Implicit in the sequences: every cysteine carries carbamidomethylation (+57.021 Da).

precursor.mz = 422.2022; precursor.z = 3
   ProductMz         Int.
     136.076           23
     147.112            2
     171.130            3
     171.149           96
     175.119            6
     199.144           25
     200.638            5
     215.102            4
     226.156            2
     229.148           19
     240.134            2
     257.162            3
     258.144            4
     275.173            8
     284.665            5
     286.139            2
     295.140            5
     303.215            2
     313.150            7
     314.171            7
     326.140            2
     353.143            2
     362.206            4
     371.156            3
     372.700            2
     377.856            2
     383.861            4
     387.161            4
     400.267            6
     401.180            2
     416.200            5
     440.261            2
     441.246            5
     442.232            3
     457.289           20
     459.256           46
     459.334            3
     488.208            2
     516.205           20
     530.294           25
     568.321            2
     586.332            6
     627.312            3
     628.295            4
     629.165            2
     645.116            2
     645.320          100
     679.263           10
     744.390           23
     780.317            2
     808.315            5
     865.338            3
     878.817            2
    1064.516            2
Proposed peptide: DRDEYEGPKR 99%
Modifications: none; Theoretical neutral mass: 1263.5844 Da; Explained intensity: 28%; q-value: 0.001; Source protein: Uncharacterized protein (RvY_07384-1, A0A1D1V1Y9); Taxon: Ramazzottius varieornatus; Observed mass: 1263.585 Da; Residues the ladder does not order: R2-D3
Ion assignments: Y immonium at 136.08; y1 at 175.12; y3++ at 200.64; y4++ at 229.15; y5-H2O++ at 284.67; y2 at 303.22; y9+++ at 383.86; b3 at 387.16; y3 at 400.27; int(RDE) at 401.18; prec-H2O+++ at 416.20; y4-NH3 at 440.26; y4 at 457.29; a4 at 488.21; b4 at 516.21; y5-H2O at 568.32; y5 at 586.33; b5 at 679.26; a6 at 780.32; b6 at 808.32; b7 at 865.34
Probably mixed in: VVDAPSQK (2+, m/z 422.23): y1 at 147.11; b2 at 199.14; y2 at 275.17; b3 at 314.17; y3 at 362.21; y4 at 459.26; y5 at 530.29; y6 at 645.32; y7 at 744.39

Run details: Organisms in this study: Ramazzottius varieornatus and Hypsibius exemplaris. Storage cells from 100 starved adults per replicate isolated in HBSS, filtered (35 µm), processed with iST kit (lysis, trypsin digestion); nanoLC C18 120 min gradient, Orbitrap Exploris 480 with FAIMS (CV -45/-60), DDA HCD. The sample: material: storage cells; treatment: starved 48 h. Digestion enzyme: trypsin. The fragmentation method was HCD, and the measurements were made on Orbitrap Exploris 480.